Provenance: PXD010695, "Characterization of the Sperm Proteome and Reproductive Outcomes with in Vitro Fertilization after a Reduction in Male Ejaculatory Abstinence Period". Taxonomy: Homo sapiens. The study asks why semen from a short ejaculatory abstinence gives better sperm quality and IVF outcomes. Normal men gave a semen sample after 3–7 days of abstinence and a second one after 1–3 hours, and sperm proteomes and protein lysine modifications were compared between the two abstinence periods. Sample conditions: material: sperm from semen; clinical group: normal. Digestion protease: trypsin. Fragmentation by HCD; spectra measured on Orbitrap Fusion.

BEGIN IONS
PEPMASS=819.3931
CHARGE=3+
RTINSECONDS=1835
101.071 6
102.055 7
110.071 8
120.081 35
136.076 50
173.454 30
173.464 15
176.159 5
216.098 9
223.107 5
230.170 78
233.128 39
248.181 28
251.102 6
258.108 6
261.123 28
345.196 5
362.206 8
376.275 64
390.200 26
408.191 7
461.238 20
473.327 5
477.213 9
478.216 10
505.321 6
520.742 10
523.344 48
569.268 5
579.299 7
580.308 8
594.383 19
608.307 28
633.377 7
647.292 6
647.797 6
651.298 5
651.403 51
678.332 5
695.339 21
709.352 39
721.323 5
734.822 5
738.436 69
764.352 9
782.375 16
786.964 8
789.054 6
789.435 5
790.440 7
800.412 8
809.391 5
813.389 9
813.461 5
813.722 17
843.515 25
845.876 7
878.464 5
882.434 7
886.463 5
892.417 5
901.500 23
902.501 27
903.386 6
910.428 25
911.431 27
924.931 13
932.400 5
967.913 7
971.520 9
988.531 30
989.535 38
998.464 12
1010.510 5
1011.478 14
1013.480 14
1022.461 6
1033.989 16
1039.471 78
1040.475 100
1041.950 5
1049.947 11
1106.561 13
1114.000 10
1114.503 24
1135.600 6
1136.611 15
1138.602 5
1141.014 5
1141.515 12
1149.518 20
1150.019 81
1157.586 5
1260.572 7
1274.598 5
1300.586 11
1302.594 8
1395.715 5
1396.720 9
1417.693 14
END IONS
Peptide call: unidentified
Observed mass: 2455.157 Da